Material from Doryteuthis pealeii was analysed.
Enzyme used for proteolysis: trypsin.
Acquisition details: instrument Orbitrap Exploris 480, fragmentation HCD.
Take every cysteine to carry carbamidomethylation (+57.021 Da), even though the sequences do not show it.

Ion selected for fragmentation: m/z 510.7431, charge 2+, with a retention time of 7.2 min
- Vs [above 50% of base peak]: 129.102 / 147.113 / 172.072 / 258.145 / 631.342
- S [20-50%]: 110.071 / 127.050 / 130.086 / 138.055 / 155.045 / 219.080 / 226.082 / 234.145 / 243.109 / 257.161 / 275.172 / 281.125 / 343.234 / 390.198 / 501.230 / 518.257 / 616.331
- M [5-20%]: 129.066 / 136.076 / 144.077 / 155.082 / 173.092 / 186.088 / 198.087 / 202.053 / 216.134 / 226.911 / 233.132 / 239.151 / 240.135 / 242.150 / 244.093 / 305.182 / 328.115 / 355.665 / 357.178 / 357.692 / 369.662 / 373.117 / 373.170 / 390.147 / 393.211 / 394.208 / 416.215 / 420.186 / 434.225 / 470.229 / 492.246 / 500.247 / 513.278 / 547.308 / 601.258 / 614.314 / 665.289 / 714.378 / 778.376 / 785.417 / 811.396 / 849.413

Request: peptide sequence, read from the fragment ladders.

The precursor m/z of 510.7431 at charge 2+ translates to a neutral mass of 1019.472 Da.

y ions: C-terminus first, starting mass water plus a proton (19.018):
y1 147.113: +128.095 = K
y2 275.172: +128.059 = Q
y3 390.198: +115.026 = D
y4 518.257: +128.059 = Q
y5 631.342: +113.085 = L/I
y6 778.376: +147.034 = M(+15.99)
y7 849.413: +71.037 = A
Interval from the last y ion to the full peptide (MH+): 171.07 = a gap that fits G + N (order open)

b ions: N-terminus first, starting mass one proton (1.007):
b2 172.072: +171.065 = a gap that fits G + N (order open)
b3 243.109: +71.037 = A
b4 390.147: +147.038 = M(+15.99)

Together the steps give <gap 171.065>AM[+15.9949]LQDQK, with each open stretch written as its mass. I and L are not distinguished.

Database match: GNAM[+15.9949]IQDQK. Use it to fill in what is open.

Gap 171.065 -> GN (171.064)
Total: 1019.471 Da calculated, 1019.472 Da from the precursor.

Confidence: 0.99
Peak labels:
y1-H2O	129.102
y1-NH3	130.086
a2	144.077
y1	147.113
b2-NH3	155.045
b2	172.072
internal-NA	186.088
internal-AM[+15.9949]	219.080
b3-NH3	226.082
internal-IQ	242.150
b3	243.109
internal-QD	244.093
y2-H2O	257.161
y2-NH3	258.145
y2	275.172
internal-IQD	357.178
b4-NH3	373.117
y3-NH3	373.170
b4	390.147
y3	390.198
y4-H2O	500.247
y4-NH3	501.230
y4	518.257
y5-NH3	614.314
y5	631.342
y6-CH4SO	714.378
y6	778.376
y7-CH4SO	785.417
y7	849.413